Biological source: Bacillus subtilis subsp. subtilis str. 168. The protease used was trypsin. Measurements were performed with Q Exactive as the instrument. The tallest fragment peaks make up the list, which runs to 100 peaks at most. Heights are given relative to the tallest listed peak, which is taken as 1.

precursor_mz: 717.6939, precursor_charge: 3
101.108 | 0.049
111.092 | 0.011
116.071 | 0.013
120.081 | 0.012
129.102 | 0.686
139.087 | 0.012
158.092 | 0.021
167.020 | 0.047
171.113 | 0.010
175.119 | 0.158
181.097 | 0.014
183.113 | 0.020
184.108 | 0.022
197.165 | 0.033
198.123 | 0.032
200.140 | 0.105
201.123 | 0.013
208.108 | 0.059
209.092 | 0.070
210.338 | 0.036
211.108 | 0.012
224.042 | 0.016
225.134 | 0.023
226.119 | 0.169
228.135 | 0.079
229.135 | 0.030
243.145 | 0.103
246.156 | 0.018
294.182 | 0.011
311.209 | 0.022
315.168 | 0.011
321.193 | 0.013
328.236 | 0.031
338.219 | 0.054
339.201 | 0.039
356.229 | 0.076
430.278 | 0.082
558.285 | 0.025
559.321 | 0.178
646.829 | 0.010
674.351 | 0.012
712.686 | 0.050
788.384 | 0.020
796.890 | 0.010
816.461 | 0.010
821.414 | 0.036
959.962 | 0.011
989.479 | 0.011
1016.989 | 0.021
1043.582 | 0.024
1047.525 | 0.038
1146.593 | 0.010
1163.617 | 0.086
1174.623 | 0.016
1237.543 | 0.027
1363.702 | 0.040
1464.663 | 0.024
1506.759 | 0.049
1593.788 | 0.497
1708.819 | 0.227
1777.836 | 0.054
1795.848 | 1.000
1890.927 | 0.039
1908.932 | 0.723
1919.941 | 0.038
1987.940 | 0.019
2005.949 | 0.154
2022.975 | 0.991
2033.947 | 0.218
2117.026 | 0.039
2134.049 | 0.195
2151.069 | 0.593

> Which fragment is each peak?
y16	1795.848
y18	2022.975
y17	1908.932
p	2151.069
y14	1593.788
y15	1708.819
y5	559.321
b2-NH3	226.119
y1	175.119
y18-NH3	2005.949
internal-NI-CO	200.140
b2	243.145
y10	1163.617
y4	430.278
internal-NI	228.135
b3	356.229
y16-H2O	1777.836
b3-H2O	338.219
a1	101.108
y13	1506.759
y12	1363.702
b3-NH3	339.201
y17-H2O	1890.927
y9-NH3	1047.525
y7	821.414
a3	328.236
internal-NI+i	229.135
b5	558.285
b2-H2O	225.134
y1-NH3	158.092
b7	788.384
internal-IS-H2O	183.113
y2	246.156
internal-IS	201.123
y6	674.351
imm(F)	120.081
internal-NIS	315.168
y11²⁺	646.829
y10-NH3	1146.593
b14²⁺	796.890

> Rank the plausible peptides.
#1 KNISDSE(me)AEVSRFDEAIAR [fairly confident, 90%]

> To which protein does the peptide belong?
Phosphoenolpyruvate-protein phosphotransferase (ptsI, P08838), residues 31 to 49.